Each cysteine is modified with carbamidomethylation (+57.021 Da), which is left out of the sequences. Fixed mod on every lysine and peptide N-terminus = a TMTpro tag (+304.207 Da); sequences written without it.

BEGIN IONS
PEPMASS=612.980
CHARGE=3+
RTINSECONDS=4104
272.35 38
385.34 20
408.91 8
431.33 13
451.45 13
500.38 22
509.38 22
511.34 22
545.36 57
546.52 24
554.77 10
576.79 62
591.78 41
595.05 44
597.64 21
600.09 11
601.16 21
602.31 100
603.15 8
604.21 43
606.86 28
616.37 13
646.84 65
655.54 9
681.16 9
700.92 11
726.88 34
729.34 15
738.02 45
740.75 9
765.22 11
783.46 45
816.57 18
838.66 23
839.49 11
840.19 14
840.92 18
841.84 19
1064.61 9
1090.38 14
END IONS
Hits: {"LQAEDCSIACLPR": "confident, 99%"}
Modified residues: only the fixed ones
Calculated mass: 1835.9194 Da
Matched intensity: 26%
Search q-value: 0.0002
Protein: Receptor-type tyrosine-protein phosphatase kappa (PTPRK, Q15262)
Location: 1187-1199
Taxon: Homo sapiens
Neutral mass: 1835.918 Da
Peak assignments: 272.35 = y2; 385.34 = y3; 408.91 = y7(2+); 511.34 = b6(2+); 545.36 = y4; 554.77 = b7(2+); 616.37 = y5; 726.88 = b10(2+); 783.46 = b11(2+); 816.57 = y7

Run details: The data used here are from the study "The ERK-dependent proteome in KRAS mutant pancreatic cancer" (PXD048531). Sample source (organism): Homo sapiens. The sample: material: cultured cells; health: pancreatic ductal adenocarcinoma (KRAS mutant); extract: total peptides (global proteome); multiplexed conditions: SCH772984 1 uM vs vehicle (DMSO), 1 h and 24 h; fraction: 16. enzyme=trypsin. Fragment spectra were generated by CID and measured on Orbitrap Fusion Lumos. Fragment m/z values are accurate only to about 0.5.